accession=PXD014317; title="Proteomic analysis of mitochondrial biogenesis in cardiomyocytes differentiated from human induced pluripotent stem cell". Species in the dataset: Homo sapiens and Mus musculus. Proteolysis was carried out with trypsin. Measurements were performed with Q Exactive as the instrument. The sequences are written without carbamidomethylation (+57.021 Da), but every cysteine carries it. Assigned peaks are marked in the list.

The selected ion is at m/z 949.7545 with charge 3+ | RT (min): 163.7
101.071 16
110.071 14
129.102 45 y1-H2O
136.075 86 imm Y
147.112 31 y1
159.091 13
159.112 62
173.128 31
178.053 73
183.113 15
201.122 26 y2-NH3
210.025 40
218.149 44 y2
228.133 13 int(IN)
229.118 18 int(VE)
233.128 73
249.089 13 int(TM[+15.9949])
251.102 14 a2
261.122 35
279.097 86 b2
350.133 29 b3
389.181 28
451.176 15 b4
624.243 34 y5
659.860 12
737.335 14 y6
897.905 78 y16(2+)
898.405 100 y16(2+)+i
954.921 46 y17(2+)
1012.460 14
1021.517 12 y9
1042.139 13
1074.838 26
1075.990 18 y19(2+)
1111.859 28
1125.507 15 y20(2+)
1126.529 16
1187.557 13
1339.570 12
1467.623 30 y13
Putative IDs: {"YDATM[+15.9949]VEINPMVEDSDGKVLCMDAK": "secure, 99%"}
Monoisotopic mass: 2846.2483 Da; Error: -2.3 ppm; Share of listed intensity explained: 59%; Order not shown by the fragments: Y1-D2, E7-I8, P10-V12, E13-D16, G17-V19, C21-D23